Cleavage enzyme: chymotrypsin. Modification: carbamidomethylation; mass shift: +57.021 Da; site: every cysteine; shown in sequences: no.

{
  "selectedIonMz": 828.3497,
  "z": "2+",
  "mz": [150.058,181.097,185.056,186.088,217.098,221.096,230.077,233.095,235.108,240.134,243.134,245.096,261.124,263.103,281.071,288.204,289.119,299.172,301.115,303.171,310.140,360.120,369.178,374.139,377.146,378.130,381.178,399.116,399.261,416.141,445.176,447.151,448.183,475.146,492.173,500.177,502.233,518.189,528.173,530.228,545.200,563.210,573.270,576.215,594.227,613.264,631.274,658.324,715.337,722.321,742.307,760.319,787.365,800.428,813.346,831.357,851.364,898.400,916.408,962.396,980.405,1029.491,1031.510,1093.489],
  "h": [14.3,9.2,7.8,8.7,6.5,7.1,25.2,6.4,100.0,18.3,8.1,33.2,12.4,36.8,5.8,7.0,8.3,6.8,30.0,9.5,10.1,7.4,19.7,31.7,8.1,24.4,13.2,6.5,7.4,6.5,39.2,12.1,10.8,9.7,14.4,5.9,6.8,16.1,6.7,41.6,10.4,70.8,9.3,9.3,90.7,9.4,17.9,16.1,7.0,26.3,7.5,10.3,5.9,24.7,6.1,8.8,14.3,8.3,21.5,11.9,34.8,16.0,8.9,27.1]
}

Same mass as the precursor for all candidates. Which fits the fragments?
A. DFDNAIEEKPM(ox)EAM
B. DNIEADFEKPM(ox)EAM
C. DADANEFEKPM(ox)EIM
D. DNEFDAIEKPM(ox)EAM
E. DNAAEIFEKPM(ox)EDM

DFDNAIEEKPM(ox)EAM, choice A.

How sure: almost certain
Annotation: 150.058 [y1+], 186.088 [internal NA], 221.096 [y2+], 230.077 [internal DN], 235.108 [a2+], 243.134 [internal IE], 245.096 [b2-H2O+], 263.103 [b2+], 299.172 [internal NAI], 301.115 [internal DNA], 360.120 [b3-H2O+], 374.139 [internal PM(ox)E], 377.146 [internal FDN], 378.130 [b3+], 445.176 [internal PM(ox)EA], 448.183 [internal FDNA], 475.146 [b4-NH3+], 492.173 [b4+], 502.233 [internal EKPM(ox)], 530.228 [y5-CH4SO+], 545.200 [b5-H2O+], 563.210 [b5+], 576.215 [y5-H2O+], 594.227 [y5+], 631.274 [y11-NH3++], 658.324 [y6-CH4SO+], 722.321 [y6+], 787.365 [y7-CH4SO+], 851.364 [y7+], 916.408 [y8-CH4SO+], 962.396 [y8-H2O+], 980.405 [y8+], 1029.491 [y9-CH4SO+], 1093.489 [y9+]